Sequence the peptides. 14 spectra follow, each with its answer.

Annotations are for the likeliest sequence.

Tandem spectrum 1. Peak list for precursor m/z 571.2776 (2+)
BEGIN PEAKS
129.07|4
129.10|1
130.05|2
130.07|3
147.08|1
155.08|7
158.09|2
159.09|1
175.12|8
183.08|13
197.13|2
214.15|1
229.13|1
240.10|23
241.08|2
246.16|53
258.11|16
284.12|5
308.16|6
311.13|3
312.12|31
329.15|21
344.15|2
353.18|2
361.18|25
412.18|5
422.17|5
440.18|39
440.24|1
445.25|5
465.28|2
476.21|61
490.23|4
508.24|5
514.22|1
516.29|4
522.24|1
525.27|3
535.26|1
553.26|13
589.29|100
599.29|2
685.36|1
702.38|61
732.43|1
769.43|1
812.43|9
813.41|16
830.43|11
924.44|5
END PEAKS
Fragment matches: 589.29 = y5 | 476.21 = y4 | 702.38 = y6 | 246.16 = y2 | 440.18 = b4 | 312.12 = b3 | 361.18 = y3 | 240.10 = int(EQ-H2O) | 329.15 = int(AEQ) | 813.41 = y7-NH3 | 258.11 = int(EQ) | 553.26 = b5 | 183.08 = b2 | 830.43 = y7 | 812.43 = y7-H2O | 175.12 = y1 | 155.08 = a2 | 422.17 = b4-H2O | 284.12 = a3 | 412.18 = a4 | 311.13 = int(AEQ-H2O) | 525.27 = a5 | 158.09 = y1-NH3 | 229.13 = y2-NH3 | 535.26 = b5-H2O | 685.36 = y6-NH3
Leading candidate: (-17.03)-QAEQLLDDAR
How sure: high
PTMs: cyclisation to pyroglutamate on the N-terminus | Backbone bonds with an ion: 8 of 9 | Protein's organism: Trichoplusia ni

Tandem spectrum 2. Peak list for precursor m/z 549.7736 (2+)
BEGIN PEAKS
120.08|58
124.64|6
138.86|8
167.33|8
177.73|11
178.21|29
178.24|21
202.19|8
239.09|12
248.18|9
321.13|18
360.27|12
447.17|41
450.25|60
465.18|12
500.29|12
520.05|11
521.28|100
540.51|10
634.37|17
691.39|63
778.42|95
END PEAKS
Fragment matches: 521.28 = y5 | 778.42 = y8 | 691.39 = y7 | 450.25 = y4 | 120.08 = F immonium | 447.17 = b4-H2O | 321.13 = b2 | 634.37 = y6 | 465.18 = b4
Leading candidate: (+42.01)-MFSGIAGAFR
How sure: high
PTMs: acetylation on the N-terminus | Backbone bonds with an ion: 5 of 9

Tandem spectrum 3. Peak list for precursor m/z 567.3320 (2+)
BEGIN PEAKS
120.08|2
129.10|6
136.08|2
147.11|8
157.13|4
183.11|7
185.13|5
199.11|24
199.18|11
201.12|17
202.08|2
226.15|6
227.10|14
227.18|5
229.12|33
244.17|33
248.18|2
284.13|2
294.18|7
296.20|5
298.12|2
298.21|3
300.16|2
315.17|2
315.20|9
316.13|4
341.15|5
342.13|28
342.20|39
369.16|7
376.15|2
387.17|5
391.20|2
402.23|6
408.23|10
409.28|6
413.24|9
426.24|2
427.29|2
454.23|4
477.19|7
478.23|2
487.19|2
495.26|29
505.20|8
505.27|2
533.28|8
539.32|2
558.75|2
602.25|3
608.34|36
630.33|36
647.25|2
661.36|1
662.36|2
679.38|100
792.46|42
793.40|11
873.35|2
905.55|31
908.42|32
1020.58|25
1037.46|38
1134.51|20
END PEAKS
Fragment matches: 679.38 = y6 | 792.46 = y7 | 342.20 = b3 | 608.34 = y5 | 229.12 = b2 | 905.55 = y8 | 495.26 = y4 | 1020.58 = y9 | 201.12 = a2 | 199.18 = int(LL-CO) | 408.23 = y3 | 413.24 = int(DLLA) | 147.11 = y1 | 294.18 = y2 | 129.10 = y1-H2O | 227.18 = int(LL) | 185.13 = int(LA) | 157.13 = int(LA-CO) | 298.21 = int(LLA) | 391.20 = y3-NH3 | 120.08 = F immonium | 315.17 = int(LSN) | 478.23 = y4-NH3 | 202.08 = int(SN) | 661.36 = y6-H2O
Leading candidate: LDLLALSNFK
How sure: high
PTMs: none | Backbone bonds with an ion: 9 of 9

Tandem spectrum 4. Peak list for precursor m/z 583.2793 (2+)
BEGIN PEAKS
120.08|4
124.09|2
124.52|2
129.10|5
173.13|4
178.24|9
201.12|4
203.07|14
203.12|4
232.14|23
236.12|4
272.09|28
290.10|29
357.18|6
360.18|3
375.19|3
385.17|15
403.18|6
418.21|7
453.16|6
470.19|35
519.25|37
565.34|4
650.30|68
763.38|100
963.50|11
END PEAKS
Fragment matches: 763.38 = y7 | 650.30 = y6 | 519.25 = y5 | 290.10 = b3 | 272.09 = b3-H2O | 232.14 = y2 | 385.17 = b4-H2O | 203.07 = b2 | 963.50 = y9 | 418.21 = y4 | 403.18 = b4 | 201.12 = int(SI) | 173.13 = int(SI-CO) | 375.19 = a4
Leading candidate: SDSILMTADGR
How sure: high
PTMs: none | Backbone bonds with an ion: 7 of 10

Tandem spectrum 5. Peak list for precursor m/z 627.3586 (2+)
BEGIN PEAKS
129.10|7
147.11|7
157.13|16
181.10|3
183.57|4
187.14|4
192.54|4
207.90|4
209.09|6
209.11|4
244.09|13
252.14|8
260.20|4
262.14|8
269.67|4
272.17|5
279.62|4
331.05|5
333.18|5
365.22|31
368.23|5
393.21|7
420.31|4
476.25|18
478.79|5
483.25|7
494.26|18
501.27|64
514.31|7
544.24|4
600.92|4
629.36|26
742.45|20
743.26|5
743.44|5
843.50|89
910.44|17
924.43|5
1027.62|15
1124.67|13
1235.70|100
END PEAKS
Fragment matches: 843.50 = y8 | 501.27 = y5 | 629.36 = y6 | 742.45 = y7 | 494.26 = b5-H2O | 1027.62 = y10 | 1124.67 = y11 | 262.14 = y2 | 129.10 = y1-H2O | 147.11 = y1 | 483.25 = y5-H2O | 393.21 = b4-H2O | 514.31 = y10^2 | 209.09 = b2-H2O | 478.79 = y9^2 | 333.18 = y3 | 368.23 = int(KPAA)
Leading candidate: EPAITIKPAADK
How sure: high
PTMs: none | Backbone bonds with an ion: 10 of 11 | Protein's organism: Trichoplusia ni

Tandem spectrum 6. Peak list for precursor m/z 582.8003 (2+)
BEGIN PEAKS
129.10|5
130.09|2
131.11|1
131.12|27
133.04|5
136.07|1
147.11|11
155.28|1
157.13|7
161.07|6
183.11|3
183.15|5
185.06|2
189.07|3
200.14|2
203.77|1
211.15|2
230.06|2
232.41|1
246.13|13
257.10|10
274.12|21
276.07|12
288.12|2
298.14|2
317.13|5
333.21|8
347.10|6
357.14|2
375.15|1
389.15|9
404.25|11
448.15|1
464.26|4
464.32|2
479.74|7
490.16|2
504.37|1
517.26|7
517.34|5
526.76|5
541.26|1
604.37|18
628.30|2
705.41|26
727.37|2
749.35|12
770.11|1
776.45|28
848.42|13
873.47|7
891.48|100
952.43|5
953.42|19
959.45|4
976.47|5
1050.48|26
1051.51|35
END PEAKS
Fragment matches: 891.48 = y9 | 1051.51 = y10 | 776.45 = y8 | 705.41 = y7 | 274.12 = b2 | 604.37 = y6 | 246.13 = a2 | 276.07 = int(C(+57.02)D) | 404.25 = y4 | 147.11 = y1 | 389.15 = b3 | 333.21 = y3 | 517.26 = y10-H2O^2 | 873.47 = y9-H2O | 347.10 = int(C(+57.02)DA) | 129.10 = y1-H2O | 517.34 = y5 | 133.04 = C(cam) immonium | 130.09 = y1-NH3 | 288.12 = int(DAT) | 448.15 = int(C(+57.02)DAT) | 375.15 = int(DATS)
Leading candidate: LC(+57.02)DATSIASVK
How sure: high
PTMs: carbamidomethylation on C2 | Backbone bonds with an ion: 9 of 10 | Protein's organism: Trichoplusia ni

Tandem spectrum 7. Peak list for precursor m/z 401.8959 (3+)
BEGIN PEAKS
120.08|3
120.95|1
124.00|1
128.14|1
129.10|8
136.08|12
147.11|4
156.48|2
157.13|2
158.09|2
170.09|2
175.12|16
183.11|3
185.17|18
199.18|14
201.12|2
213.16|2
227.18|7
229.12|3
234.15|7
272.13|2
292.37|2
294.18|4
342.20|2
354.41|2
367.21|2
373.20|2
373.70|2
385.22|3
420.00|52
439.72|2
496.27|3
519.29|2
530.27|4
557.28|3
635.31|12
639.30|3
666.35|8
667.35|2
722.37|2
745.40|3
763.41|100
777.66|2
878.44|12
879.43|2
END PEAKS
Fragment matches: 763.41 = y6 | 185.17 = a2 | 199.18 = int(LL-CO) | 878.44 = y7 | 666.35 = y5 | 129.10 = y1-H2O | 234.15 = y2 | 227.18 = int(LL) | 530.27 = int(PFRE) | 147.11 = y1 | 745.40 = y6-H2O | 229.12 = int(LD) | 120.08 = F immonium | 496.27 = y8^2 | 201.12 = int(LD-CO) | 519.29 = y4 | 439.72 = y7^2 | 373.20 = y6-H2O^2 | 373.70 = y6-NH3^2 | 213.16 = b2 | 342.20 = int(LLD)
Leading candidate: VLLDPFRESK
How sure: high
PTMs: none | Backbone bonds with an ion: 7 of 9 | Protein's organism: Trichoplusia ni

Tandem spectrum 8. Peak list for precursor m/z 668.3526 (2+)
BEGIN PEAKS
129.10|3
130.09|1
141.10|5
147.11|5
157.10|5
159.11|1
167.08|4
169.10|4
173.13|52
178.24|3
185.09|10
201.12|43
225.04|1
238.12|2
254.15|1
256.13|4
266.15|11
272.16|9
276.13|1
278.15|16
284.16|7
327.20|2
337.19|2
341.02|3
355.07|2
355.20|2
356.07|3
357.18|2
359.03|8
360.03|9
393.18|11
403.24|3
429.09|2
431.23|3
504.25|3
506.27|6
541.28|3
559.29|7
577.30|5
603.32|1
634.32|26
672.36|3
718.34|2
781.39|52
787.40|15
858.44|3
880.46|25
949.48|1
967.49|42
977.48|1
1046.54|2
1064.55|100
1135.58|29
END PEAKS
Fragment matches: 1064.55 = y10 | 781.39 = y7 | 173.13 = a2 | 201.12 = b2 | 967.49 = y9 | 1135.58 = y11 | 634.32 = y6 | 880.46 = y8 | 278.15 = y2 | 266.15 = int(PSV-H2O) | 393.18 = y3 | 185.09 = int(PS) | 272.16 = b3 | 284.16 = int(PSV) | 559.29 = y5-H2O | 506.27 = y4 | 141.10 = int(AP-CO) | 577.30 = y5 | 157.10 = int(PS-CO) | 147.11 = y1 | 167.08 = int(PS-H2O) | 169.10 = int(AP) | 256.13 = int(APS) | 431.23 = int(PSVF) | 129.10 = y1-H2O | 355.20 = int(APSV) | 238.12 = int(APS-H2O) | 357.18 = int(GAID) | 1046.54 = y10-H2O | 949.48 = y9-H2O | 130.09 = y1-NH3 | 254.15 = b3-H2O | 276.13 = int(FGA)
Leading candidate: SIAPSVFGAIDMK
How sure: high
PTMs: none | Backbone bonds with an ion: 11 of 12

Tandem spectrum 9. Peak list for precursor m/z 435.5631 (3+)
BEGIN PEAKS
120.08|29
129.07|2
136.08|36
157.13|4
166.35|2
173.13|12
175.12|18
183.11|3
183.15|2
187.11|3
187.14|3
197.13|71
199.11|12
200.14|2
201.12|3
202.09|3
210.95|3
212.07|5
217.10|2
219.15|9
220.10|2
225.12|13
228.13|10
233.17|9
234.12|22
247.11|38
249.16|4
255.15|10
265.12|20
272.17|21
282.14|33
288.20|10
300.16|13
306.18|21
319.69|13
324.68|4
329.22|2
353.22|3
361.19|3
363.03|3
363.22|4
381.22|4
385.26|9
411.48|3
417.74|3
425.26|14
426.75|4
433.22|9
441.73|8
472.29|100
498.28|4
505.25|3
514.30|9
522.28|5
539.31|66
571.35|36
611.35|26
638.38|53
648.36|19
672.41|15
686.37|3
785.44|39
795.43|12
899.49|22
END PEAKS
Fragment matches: 539.31 = y4 | 638.38 = y5 | 785.44 = y6 | 136.08 = Y immonium | 120.08 = F immonium | 899.49 = y7 | 265.12 = a2 | 175.12 = y1 | 425.26 = y3 | 319.69 = y5^2 | 288.20 = y2 | 441.73 = y7-NH3^2 | 522.28 = y4-NH3 | 498.28 = y8-NH3^2 | 361.19 = int(NFV)
Leading candidate: EYLNFVNHIR
How sure: high
PTMs: none | Backbone bonds with an ion: 7 of 9 | Protein's organism: Trichoplusia ni

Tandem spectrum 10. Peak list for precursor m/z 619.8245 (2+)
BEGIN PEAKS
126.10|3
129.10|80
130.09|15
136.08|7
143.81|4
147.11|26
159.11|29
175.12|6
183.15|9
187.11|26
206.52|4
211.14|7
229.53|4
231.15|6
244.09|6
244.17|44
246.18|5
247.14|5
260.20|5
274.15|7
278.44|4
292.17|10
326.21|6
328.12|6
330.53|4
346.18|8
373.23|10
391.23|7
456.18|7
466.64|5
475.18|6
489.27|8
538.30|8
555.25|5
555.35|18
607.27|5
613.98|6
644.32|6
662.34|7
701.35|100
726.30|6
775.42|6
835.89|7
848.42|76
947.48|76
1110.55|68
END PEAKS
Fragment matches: 701.35 = y6 | 129.10 = y1-H2O | 848.42 = y7 | 947.48 = y8 | 1110.55 = y9 | 147.11 = y1 | 130.09 = y1-NH3 | 292.17 = b2 | 373.23 = b3-H2O | 538.30 = b4 | 489.27 = y4 | 456.18 = int(PDDQ) | 136.08 = Y immonium | 391.23 = b3 | 274.15 = b2-H2O | 475.18 = int(FPDD) | 328.12 = int(PDD) | 244.09 = int(DQ) | 247.14 = int(VF) | 246.18 = y2
Leading candidate: KYVFPDDQVK
How sure: high
PTMs: none | Backbone bonds with an ion: 7 of 9 | Protein's organism: Trichoplusia ni

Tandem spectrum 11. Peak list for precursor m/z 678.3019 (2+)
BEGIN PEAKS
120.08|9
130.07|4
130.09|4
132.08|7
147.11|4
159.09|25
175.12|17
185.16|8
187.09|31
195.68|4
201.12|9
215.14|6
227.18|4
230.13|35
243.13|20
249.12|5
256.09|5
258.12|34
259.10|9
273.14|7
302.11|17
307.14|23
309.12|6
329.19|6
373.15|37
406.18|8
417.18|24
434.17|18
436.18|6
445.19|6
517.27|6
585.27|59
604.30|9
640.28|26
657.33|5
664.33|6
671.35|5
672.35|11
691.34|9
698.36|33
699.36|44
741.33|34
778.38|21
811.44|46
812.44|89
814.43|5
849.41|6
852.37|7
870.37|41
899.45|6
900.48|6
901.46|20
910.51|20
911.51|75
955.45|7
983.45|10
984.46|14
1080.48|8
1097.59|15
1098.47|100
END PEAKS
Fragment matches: 1098.47 = y9 | 870.37 = y7 | 373.15 = b3 | 230.13 = a2 | 741.33 = y6 | 258.12 = b2 | 640.28 = y5 | 159.09 = W immonium | 307.14 = y2 | 983.45 = y8 | 120.08 = F immonium | 1080.48 = y9-H2O | 852.37 = y7-H2O | 436.18 = y3 | 130.09 = y1-NH3 | 147.11 = y1
Leading candidate: AWDLETGFEC(+57.02)K
How sure: high
PTMs: carbamidomethylation on C10 | Backbone bonds with an ion: 8 of 10 | Protein's organism: Trichoplusia ni

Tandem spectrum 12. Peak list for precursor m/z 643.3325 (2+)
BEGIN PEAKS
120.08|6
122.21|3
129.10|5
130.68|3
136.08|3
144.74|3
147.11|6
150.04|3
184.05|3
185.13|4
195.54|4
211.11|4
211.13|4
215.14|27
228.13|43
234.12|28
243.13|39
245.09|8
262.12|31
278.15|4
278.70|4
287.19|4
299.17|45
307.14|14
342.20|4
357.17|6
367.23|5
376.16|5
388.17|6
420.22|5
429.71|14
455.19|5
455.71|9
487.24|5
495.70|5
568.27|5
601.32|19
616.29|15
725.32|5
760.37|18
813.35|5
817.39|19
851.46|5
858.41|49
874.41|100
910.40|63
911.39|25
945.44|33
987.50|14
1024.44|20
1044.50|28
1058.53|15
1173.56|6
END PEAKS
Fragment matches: 874.41 = y8 | 299.17 = b3 | 228.13 = b2 | 817.39 = y7 | 760.37 = y6 | 1058.53 = y10 | 307.14 = y2 | 987.50 = y9 | 147.11 = y1 | 357.17 = int(QDI) | 129.10 = y1-H2O | 420.22 = y3 | 211.11 = b2-NH3
Leading candidate: INALGGPQDIC(+57.02)K
How sure: high
PTMs: carbamidomethylation on C11 | Backbone bonds with an ion: 8 of 11 | Protein's organism: Trichoplusia ni

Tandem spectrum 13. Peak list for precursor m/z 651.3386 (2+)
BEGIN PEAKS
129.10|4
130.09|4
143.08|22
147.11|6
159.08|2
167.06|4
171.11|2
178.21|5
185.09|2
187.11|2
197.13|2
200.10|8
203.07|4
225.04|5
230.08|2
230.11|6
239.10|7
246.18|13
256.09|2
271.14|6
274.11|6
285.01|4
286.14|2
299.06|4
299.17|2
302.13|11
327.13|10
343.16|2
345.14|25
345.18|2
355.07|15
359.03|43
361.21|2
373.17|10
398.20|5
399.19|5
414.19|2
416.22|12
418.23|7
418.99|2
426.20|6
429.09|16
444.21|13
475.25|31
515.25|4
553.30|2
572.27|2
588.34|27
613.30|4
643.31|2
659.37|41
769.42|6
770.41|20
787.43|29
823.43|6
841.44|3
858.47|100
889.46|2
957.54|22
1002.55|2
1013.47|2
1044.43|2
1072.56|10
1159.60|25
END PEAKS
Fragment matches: 858.47 = y9 | 659.37 = y7 | 475.25 = y5 | 787.43 = y8 | 588.34 = y6 | 1159.60 = y12 | 345.14 = b4 | 957.54 = y10 | 143.08 = b2 | 770.41 = y8-NH3 | 246.18 = y2 | 444.21 = b5 | 416.22 = a5 | 302.13 = int(SDV) | 1072.56 = y11 | 373.17 = int(ASDV) | 327.13 = b4-H2O | 200.10 = int(AQ) | 418.23 = y4 | 274.11 = int(ASD) | 147.11 = y1 | 230.11 = b3 | 769.42 = y8-H2O | 271.14 = int(AQA) | 426.20 = b5-H2O | 129.10 = y1-H2O | 203.07 = int(SD) | 515.25 = b6 | 130.09 = y1-NH3 | 841.44 = y9-NH3 | 343.16 = int(LGGD) | 361.21 = y3 | 171.11 = int(VA) | 643.31 = b7 | 230.08 = int(GGD) | 159.08 = int(AS) | 256.09 = int(ASD-H2O) | 299.17 = int(VAQ) | 286.14 = int(DVA)
Leading candidate: AASDVAQALGGDVK
How sure: high
PTMs: none | Backbone bonds with an ion: 12 of 13 | Protein's organism: Trichoplusia ni

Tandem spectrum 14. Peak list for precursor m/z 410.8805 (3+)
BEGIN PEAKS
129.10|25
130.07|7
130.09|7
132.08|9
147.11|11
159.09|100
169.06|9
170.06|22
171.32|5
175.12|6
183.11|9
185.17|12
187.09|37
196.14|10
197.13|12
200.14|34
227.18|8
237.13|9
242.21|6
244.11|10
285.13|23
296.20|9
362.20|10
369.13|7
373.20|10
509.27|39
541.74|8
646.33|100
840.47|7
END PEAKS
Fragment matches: 159.09 = W immonium | 646.33 = y5 | 509.27 = y4 | 129.10 = y1-H2O | 285.13 = int(HF) | 147.11 = y1 | 373.20 = y6^2 | 244.11 = int(GW) | 362.20 = y3 | 237.13 = int(VH) | 169.06 = b2-H2O | 130.09 = y1-NH3 | 840.47 = y7-H2O
Leading candidate: EGWLVHFTNK
How sure: high
PTMs: none | Backbone bonds with an ion: 5 of 9

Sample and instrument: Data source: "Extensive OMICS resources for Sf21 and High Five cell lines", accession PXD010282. The study covers Spodoptera frugiperda and Trichoplusia ni. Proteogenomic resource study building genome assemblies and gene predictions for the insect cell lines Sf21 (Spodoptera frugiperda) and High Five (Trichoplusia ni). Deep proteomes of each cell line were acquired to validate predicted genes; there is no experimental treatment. Peptides were produced with trypsin as the protease. Fragments with a clear isotope pattern were recalculated as singly charged ions.